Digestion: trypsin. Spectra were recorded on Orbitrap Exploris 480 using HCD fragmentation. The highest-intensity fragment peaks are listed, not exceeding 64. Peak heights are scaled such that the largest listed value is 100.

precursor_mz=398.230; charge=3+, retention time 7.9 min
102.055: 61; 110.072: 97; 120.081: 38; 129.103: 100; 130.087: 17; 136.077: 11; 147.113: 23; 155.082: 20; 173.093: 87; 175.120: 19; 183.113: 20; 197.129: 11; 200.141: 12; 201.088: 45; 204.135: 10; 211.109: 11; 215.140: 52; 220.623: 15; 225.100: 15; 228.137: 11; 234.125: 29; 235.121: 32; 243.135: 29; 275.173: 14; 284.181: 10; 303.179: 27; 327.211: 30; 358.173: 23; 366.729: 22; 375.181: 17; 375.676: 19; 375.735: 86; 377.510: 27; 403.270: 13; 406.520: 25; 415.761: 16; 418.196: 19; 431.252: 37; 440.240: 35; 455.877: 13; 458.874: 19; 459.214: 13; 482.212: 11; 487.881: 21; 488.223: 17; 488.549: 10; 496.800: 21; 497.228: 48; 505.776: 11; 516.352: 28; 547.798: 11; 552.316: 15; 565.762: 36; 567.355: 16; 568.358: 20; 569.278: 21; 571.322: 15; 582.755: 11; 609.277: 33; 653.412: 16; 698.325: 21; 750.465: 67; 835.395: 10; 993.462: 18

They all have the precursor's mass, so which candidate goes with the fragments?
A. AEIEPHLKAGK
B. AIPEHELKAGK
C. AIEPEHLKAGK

Chosen: A (AEIEPHLKAGK). The number of matched b and y ions is 11 for A, 5 for B and 7 for C.

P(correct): 99%
Assignments: 129.103 -> y1-H2O, 110.072 -> H immonium, 173.093 -> a2, 375.735 -> y7++, 750.465 -> y7, 102.055 -> E immonium, 201.088 -> b2, 431.252 -> y8-H2O++, 327.211 -> y6++, 516.352 -> y5, 147.113 -> y1, 496.800 -> y9++, 130.087 -> y1-NH3, 653.412 -> y6, 552.316 -> y10-H2O++, 275.173 -> y3, 403.270 -> y4, 204.135 -> y2
Likely also present: LNFSHGTHEEHGAR/4 at m/z 398.69, with 175.120 -> y1, 228.137 -> b2, 303.179 -> y3, 440.240 -> y4, 569.278 -> y5, 698.325 -> y6